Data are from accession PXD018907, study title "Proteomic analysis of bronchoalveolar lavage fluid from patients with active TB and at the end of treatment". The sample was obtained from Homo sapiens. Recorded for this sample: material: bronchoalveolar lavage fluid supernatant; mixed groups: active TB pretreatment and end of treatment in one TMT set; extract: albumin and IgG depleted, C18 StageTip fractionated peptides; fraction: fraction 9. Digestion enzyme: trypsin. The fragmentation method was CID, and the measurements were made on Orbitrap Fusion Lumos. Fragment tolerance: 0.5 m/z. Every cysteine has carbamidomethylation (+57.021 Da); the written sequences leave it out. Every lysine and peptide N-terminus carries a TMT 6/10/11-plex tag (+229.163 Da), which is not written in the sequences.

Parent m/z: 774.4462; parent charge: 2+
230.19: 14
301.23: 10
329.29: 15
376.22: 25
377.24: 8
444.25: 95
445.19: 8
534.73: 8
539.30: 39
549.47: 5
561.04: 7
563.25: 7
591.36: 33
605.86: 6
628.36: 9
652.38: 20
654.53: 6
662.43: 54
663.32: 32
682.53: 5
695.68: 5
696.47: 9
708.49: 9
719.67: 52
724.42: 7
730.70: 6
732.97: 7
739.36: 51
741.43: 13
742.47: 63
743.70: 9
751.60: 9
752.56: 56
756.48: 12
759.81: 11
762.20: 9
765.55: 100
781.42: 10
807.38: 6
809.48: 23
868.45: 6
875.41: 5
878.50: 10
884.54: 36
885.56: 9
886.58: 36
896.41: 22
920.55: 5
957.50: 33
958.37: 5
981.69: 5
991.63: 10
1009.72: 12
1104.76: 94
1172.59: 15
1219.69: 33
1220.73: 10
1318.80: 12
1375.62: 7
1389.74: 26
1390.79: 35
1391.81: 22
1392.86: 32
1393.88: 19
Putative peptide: VDFAFSLYK - confident
PTMs: only the fixed ones | Molecular formula: C70[13C]8H116N12[15N]2O18 | Calculated monoisotopic mass: 1546.8801 Da | Precursor error: -1.5 ppm | Intensity explained: 57% | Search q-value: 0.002
Assigned peaks: {"y_1": 376.22, "y_2": 539.30, "y_3": 652.38, "y_4": 739.36, "y_5": 886.58, "y_6": 957.50, "y_7": 1104.76, "y_8": 1219.69, "b_1": 329.29, "b_2": 444.25, "b_3": 591.36, "b_4": 662.43, "b_5": 809.48, "b_6": 896.41, "b_7": 1009.72, "b_8": 1172.59, "b_6-H2O": 878.50, "b_7-H2O": 991.63, "a_1": 301.23, "a_3": 563.25, "a_5": 781.42, "a_7": 981.69, "parent-H2O 2+": 765.55, "y_1 iso1": 377.24, "b_2 iso1": 445.19, "y_6 iso1": 958.37, "y_8 iso1": 1220.73}